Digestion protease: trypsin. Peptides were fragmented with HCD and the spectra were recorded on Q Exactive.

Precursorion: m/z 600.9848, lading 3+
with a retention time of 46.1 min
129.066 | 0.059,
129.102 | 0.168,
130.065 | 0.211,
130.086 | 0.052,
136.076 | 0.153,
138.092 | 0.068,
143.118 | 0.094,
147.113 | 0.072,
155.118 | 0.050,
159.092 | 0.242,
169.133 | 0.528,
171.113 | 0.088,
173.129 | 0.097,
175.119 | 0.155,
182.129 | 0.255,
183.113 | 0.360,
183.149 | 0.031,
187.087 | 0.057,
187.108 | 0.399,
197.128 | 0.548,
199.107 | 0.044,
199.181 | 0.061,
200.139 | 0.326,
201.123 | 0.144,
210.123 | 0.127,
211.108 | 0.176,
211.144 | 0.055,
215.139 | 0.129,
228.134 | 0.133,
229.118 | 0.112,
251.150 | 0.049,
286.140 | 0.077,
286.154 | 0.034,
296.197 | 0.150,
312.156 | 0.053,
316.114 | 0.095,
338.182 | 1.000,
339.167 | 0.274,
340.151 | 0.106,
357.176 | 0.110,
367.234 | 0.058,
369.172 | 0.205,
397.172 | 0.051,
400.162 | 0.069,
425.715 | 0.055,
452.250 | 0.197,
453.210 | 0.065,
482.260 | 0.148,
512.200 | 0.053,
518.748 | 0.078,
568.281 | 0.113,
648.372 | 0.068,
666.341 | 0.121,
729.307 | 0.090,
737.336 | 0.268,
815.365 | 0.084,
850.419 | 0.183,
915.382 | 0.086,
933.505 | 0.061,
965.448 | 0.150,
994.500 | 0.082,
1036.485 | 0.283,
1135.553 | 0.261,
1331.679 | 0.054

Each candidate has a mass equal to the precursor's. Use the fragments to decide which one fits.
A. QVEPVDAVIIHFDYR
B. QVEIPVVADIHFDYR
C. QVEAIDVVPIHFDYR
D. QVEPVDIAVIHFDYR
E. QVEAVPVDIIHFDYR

Candidate B.

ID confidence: 0.99
Peaks accounted for: 338.182: y(2), 197.128: PV internal, 169.133: PV-CO internal, 200.139: a(2), 1036.485: y(8), 339.167: b(3)-H2O, 737.336: y(5), 1135.553: y(9), 369.172: y(5) 2+, 452.250: b(4)-H2O, 850.419: y(6), 211.108: b(2)-NH3, 175.119: y(1), 136.076: imm Y, 296.197: PVV internal, 965.448: y(7), 482.260: y(12) 3+, 201.123: VE-CO internal, 228.134: b(2), 210.123: b(2)-H2O, 666.341: y(11) 2+, 568.281: y(9) 2+, 229.118: VE internal, 357.176: b(3), 340.151: b(3)-NH3, 143.118: VA-CO internal, 171.113: VA internal, 518.748: y(8) 2+, 286.140: VAD internal, 400.162: HFD internal, 648.372: b(6)-H2O, 453.210: y(3), 933.505: b(9)-H2O, 367.234: PVVA internal, 211.144: IP internal, 425.715: y(6) 2+, 1331.679: y(11), 251.150: IH internal, 183.149: IP-CO internal